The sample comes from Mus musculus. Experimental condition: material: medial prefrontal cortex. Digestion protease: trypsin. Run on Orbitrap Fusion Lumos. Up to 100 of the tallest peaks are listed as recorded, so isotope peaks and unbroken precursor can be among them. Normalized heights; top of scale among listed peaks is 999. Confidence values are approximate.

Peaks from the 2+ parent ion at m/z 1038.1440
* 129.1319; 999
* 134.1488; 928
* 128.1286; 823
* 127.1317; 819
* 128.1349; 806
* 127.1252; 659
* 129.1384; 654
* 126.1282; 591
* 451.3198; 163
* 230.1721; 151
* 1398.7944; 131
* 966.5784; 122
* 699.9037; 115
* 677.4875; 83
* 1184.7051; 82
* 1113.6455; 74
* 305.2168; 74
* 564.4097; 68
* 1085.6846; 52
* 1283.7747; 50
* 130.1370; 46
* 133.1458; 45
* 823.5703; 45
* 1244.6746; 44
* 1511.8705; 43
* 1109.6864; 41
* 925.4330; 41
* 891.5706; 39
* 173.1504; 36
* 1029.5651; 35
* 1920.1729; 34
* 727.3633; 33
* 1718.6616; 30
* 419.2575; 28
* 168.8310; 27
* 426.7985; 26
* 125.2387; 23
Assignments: {"451.32": "y_1", "564.41": "y_2", "677.49": "y_3", "891.57": "y_5", "1109.69": "y_7", "419.26": "b_1", "966.58": "b_3", "1113.65": "b_4", "1184.71": "b_5", "1283.77": "b_6", "1398.79": "b_7", "699.90": "b_7++", "1511.87": "b_8", "823.57": "a_2", "305.22": "tag ion", "126.13": "reporter ion", "127.13": "reporter ion", "127.13": "reporter ion", "128.13": "reporter ion", "128.13": "reporter ion", "129.13": "reporter ion", "129.14": "reporter ion", "130.14": "reporter ion", "133.15": "reporter ion", "134.15": "reporter ion"}
Candidate: (tmtpro)-NK(tmtpro)DFAVDIIK(tmtpro)
Confidence: 99%
Molecular formula: C77[13C]21H162N16[15N]6O25
Calculated monoisotopic mass: 2074.2608 Da
Precursor mass error: +6.1 ppm
Explained intensity: 93%
Bond coverage: 8 of 9
From protein: Inorganic pyrophosphatase (Ppa1, Q9D819)
Protein's organism: Mus musculus